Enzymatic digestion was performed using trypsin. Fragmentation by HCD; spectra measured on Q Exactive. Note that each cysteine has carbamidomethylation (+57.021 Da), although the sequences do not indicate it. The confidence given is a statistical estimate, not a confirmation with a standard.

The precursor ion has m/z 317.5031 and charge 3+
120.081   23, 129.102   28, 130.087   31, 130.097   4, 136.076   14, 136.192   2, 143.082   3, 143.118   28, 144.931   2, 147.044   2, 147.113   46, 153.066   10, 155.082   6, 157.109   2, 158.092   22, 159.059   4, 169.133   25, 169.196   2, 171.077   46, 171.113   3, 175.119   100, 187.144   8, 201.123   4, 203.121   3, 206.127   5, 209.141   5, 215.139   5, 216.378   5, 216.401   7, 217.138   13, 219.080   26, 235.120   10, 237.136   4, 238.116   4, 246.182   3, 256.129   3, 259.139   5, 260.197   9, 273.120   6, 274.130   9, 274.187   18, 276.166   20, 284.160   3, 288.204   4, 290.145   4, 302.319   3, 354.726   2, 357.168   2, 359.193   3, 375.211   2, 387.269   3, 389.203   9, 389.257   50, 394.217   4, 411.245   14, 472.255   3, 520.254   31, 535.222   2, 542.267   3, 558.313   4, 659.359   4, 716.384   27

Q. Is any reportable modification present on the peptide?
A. Modifications to report: none.

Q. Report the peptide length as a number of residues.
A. A total of 8 residues.

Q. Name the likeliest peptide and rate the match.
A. HPGTFHVR - 99%

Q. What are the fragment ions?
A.
- 175.119: y1
- 716.384: y6
- 120.081: imm(F)
- 158.092: y1-17
- 274.187: y2
- 411.245: y3
- 235.120: b2
- 274.130: b3-18
- 206.127: y3^2
- 394.217: y3-17
- 558.313: y4
- 659.359: y5
- 256.129: internal PGT
- 157.109: y1-18

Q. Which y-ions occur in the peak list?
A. y1, y2, y3, y4, y5 and y6.

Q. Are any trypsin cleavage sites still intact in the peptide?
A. Count: 0.

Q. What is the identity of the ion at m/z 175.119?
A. m/z 175.119 represents y1, namely the last residue (R), charge 1+.

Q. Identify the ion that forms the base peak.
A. The peak at m/z 175.119 is the ion y1, which here means the last residue (R), charge 1+.